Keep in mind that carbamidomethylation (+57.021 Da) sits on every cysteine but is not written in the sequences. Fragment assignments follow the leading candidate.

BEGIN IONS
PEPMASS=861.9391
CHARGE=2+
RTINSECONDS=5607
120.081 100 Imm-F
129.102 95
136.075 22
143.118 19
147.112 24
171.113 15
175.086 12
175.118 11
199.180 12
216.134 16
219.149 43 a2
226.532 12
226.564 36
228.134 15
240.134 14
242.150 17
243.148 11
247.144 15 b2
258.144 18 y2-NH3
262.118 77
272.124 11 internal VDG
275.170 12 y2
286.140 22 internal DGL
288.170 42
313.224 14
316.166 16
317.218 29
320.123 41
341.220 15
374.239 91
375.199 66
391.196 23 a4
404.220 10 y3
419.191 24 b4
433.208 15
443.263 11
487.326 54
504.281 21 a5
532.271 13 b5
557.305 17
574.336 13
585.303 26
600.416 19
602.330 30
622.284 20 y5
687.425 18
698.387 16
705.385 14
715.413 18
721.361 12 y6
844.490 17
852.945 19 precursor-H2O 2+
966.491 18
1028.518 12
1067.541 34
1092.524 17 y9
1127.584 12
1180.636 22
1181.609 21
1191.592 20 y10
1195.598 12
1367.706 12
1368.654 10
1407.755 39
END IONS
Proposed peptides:
1) FVDGLVEELVAM[+15.9949]EKQ: 90%
Modifications: oxidation on M12 | Elemental formula: C76H123N17O26S | Calculated monoisotopic mass: 1721.8546 Da | Precursor mass error: +5.3 ppm | Matched intensity: 25% | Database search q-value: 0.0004 | Organism: Fervidobacterium pennivorans | Neutral mass: 1721.864 Da | Residues whose order the peaks leave open: F1-V2, D3-G4, E7-L9, A11-M12, K14-Q15

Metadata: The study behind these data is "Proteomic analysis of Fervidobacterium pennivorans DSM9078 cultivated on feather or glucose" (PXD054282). Derived from Fervidobacterium pennivorans DSM 9078. The proteins underwent trypsin digestion. The measurements were made on Orbitrap Exploris 480.